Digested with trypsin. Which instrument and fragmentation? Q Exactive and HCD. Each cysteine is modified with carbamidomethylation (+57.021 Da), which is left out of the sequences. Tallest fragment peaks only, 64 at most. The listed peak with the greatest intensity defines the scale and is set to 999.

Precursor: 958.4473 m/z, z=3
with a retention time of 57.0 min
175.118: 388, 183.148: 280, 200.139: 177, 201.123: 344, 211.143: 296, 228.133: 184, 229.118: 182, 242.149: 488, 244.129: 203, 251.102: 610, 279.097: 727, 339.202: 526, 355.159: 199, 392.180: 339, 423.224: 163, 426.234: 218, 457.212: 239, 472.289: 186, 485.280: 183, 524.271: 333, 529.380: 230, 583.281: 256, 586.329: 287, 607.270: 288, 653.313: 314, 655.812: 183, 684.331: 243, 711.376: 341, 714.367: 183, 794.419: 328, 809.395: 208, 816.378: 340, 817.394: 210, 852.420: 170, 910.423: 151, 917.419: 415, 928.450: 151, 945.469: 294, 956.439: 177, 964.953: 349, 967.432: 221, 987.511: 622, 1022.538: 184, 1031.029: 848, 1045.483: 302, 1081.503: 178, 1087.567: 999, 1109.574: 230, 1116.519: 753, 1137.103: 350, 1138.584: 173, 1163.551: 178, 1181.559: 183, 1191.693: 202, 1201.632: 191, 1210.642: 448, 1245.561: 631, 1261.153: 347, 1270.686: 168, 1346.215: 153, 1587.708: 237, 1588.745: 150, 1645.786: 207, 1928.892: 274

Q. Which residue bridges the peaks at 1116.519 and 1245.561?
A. They sit 129.042 apart, and that matches glutamate (E) (residue mass 129.043).

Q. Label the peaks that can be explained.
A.
y9: 1116.519
b2: 279.097
y10: 1245.561
a2: 251.102
PLQ internal: 339.202
y7: 917.419
y16(2+): 964.953
y6: 816.378
b3: 392.180
y4: 524.271
y5: 653.313
y8: 1045.483
b8: 945.469
b5: 607.270
y16: 1928.892
PLMD internal: 457.212
y13: 1587.708
LQSP internal: 426.234
y16-NH3(2+): 956.439
b10-NH3: 1138.584
y3: 423.224
b8-NH3: 928.450

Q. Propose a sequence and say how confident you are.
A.
1) DYLQSPLQPLMDNLEAQTYETFEK [0.90]

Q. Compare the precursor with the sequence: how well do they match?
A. Against the calculated m/z of 958.4565, the error is -9.6 ppm.

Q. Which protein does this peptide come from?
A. Protein arginine N-methyltransferase (LOC104235380, A0A1U7X981, Nicotiana sylvestris), residues 326 to 349; it is shared, with other genes numbering 2.

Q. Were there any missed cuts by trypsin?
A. Zero missed sites.

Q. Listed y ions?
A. y3, y4, y5, y6, y7, y8, y9, y10, y13 and y16.